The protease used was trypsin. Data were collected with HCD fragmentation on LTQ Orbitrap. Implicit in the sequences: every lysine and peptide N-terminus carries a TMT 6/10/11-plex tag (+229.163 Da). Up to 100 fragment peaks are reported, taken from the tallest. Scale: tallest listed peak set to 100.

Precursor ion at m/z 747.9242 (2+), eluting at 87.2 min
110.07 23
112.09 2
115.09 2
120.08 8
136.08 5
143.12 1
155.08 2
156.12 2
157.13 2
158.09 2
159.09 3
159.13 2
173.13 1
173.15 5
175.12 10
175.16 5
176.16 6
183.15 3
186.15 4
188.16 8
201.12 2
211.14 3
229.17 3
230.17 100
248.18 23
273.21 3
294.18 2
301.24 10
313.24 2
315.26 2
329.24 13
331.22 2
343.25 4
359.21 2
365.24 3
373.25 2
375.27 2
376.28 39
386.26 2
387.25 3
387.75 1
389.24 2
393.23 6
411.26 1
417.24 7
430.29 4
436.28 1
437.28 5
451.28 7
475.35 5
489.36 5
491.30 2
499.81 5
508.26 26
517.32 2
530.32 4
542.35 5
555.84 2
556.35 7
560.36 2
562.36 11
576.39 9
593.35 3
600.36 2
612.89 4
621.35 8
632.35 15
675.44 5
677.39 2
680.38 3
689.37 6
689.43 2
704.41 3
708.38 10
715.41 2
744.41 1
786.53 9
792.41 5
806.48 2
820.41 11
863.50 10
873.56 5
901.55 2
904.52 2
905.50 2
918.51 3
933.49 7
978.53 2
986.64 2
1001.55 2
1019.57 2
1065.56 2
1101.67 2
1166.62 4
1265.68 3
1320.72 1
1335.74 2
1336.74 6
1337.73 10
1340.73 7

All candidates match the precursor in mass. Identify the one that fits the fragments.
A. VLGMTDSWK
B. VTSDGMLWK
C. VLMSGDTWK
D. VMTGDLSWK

Answer: B (VTSDGMLWK). Matched b and y ions per candidate: 5 for A, 15 for B, 5 for C and 5 for D.

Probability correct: 99%
Interpreted peaks: tag ion (230.17); y1 (376.28); b4 (632.35); b1 (329.24); y2 (562.36); b6 (820.41); a1 (301.24); y5 (863.50); b7 (933.49); b5 (689.37); a6 (792.41); y3 (675.44); b2 (430.29); y8 (1166.62); immonium W (159.09); y7 (1065.56); a7 (905.50); y4 (806.48); y6 (978.53); b3 (517.32)
Likely also present: YDLSPITVK/2 at m/z 747.46, with y2 (475.35); b2 (508.26); y3 (576.39); b3 (621.35); b4 (708.38); y5 (786.53); y6 (873.56); b6 (918.51); b7 (1019.57); y8 (1101.67)